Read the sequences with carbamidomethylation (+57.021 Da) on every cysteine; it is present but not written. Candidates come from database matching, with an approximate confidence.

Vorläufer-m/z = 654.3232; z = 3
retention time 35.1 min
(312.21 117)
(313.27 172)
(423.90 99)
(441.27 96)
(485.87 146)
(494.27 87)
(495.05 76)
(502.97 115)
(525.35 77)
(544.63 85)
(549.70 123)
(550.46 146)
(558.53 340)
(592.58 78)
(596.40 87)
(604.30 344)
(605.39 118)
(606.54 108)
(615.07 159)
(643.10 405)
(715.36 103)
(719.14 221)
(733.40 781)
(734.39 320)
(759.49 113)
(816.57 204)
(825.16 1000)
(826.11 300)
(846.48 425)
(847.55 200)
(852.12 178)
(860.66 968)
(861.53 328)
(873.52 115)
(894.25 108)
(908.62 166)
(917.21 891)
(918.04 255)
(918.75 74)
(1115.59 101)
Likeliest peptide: KLAPDAYNNQIEYEHR 0.99
Modified residues: none; Elemental formula: C86H129N25O28; Calculated monoisotopic mass: 1959.9439 Da; Precursor error: +2.0 ppm; Bonds covered: 14 of 15; Species: Homo sapiens
Labelled peaks:
(312.21 117) = y2
(313.27 172) = b3
(423.90 99) = y6++
(441.27 96) = y3
(485.87 146) = ?
(494.27 87) = b9++
(495.05 76) = ?
(502.97 115) = ?
(525.35 77) = b5
(544.63 85) = ?
(549.70 123) = ?
(550.46 146) = y13+++
(558.53 340) = b10++
(592.58 78) = ?
(596.40 87) = b6
(604.30 344) = y4
(605.39 118) = y4 M+1
(606.54 108) = ?
(615.07 159) = b11++
(643.10 405) = ?
(715.36 103) = y5-H2O
(719.14 221) = y11++
(733.40 781) = y5
(734.39 320) = y5 M+1
(759.49 113) = b7
(816.57 204) = b14-H2O++ or y13-NH3++
(825.16 1000) = y13++
(826.11 300) = ?
(846.48 425) = y6
(847.55 200) = y6 M+1
(852.12 178) = ?
(860.66 968) = y14++
(861.53 328) = ?
(873.52 115) = b8
(894.25 108) = b15++
(908.62 166) = ?
(917.21 891) = y15++
(918.04 255) = ?
(918.75 74) = ?
(1115.59 101) = b10

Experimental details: Cleavage enzyme: trypsin. For these measurements the instrument was LTQ Orbitrap Elite and fragmentation was done by CID. Expect fragment mass errors of up to 0.5 m/z.